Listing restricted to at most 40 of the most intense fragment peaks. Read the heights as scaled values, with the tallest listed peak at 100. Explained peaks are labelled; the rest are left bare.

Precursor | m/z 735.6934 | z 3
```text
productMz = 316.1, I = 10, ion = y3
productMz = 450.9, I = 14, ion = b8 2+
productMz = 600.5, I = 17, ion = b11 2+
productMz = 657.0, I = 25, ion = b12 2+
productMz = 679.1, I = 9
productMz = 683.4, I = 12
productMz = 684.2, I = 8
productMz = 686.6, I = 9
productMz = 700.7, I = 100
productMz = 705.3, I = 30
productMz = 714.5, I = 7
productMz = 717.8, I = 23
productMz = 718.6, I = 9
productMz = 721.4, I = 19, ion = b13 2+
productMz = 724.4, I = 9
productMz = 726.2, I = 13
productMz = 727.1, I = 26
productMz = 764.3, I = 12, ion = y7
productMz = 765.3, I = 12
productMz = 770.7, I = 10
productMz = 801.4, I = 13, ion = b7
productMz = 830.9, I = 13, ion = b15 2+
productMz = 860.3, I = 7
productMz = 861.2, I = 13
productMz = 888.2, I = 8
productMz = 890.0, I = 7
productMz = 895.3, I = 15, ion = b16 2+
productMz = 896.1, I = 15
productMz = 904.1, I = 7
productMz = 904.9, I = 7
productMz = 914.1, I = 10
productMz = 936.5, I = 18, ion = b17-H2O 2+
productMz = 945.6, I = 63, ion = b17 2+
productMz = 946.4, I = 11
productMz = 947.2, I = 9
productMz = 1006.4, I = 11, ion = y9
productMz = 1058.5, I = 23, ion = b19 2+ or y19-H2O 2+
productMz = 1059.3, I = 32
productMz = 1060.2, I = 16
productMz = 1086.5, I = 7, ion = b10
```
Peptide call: AKELDMLVDAILESMETPEA
How sure: 99%
Mods: none
Calculated mass: 2204.0592 Da
Error: -0.4 ppm
Matched intensity: 38%
Bond coverage: 9 of 19
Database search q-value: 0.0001
Taxon: Eubacterium limosum
Observed mass: 2204.058 Da

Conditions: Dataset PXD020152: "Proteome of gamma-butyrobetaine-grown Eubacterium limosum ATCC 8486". The biological source of the sample is Eubacterium limosum. Experimental condition: strain: ATCC 8486; genome: CP019962.1; material: cells; treatment: gamma-butyrobetaine as growth substrate; dose: 50 mM; medium: defined anaerobic low salt medium. Protease for the digest: trypsin. Instrument: Orbitrap Fusion. Fragment masses are of low resolution, good to about 0.5 m/z.